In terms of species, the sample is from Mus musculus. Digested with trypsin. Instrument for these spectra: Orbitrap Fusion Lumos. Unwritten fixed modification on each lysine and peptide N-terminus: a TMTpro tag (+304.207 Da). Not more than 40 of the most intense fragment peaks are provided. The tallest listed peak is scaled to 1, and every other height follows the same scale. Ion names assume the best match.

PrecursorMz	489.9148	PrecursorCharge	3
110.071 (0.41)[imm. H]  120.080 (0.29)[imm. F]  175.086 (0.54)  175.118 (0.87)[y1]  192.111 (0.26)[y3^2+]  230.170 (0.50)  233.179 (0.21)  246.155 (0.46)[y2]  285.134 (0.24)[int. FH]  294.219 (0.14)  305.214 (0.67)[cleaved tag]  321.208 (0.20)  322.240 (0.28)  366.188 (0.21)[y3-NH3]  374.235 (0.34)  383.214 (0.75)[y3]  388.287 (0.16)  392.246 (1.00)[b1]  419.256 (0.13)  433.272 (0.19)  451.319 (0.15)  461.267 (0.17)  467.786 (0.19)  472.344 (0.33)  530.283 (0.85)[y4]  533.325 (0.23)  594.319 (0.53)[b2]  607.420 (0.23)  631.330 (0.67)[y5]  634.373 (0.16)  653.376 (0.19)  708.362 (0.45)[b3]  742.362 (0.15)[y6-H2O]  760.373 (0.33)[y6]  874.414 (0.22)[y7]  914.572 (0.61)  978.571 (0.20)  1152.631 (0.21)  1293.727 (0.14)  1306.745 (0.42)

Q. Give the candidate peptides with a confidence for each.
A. SW[+15.9949]NETFHAR
Confidence in the match: good

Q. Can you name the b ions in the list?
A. b1, b2 and b3.